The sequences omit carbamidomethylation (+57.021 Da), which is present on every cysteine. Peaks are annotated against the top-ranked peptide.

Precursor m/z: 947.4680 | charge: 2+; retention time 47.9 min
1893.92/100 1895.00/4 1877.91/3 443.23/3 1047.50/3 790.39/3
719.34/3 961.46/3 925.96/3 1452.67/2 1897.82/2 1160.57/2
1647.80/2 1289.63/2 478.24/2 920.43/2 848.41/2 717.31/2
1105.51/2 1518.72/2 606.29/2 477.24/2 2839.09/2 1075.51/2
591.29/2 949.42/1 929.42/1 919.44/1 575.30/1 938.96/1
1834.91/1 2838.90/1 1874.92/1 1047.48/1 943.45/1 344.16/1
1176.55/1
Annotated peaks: 575.30 y5, 961.46 y9, 1075.51 y10 +N, 1518.72 y14, 1647.80 y15 +E, 477.24 b4, 943.45 y9-H2O, 938.96 p-NH3++, 1893.92 p
Possible peptides: {"FVETVDKNPSAMAELDK": "90%"}
Formula: C82H132N20O29S
Error: +1.3 ppm
Explained intensity: 67%
Bond coverage: 6 of 16
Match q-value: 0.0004
Observed mass: 1892.921 Da
Residues whose order the peaks leave open: F1-V2, V5-K7, P9-M12, A13-K17
Probably co-isolated: TQNVYELQEAGAQGVCK/2 at m/z 947.95, with 344.16 b3, 606.29 b5, 790.39 y8, 848.41 b7, 1105.51 b9, 1160.57 y11, 1176.55 b10, 1452.67 y13

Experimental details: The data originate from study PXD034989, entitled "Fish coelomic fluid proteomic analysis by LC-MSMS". Enzymatic digestion was performed using trypsin. The mass spectrometer used for acquisition was timsTOF Pro.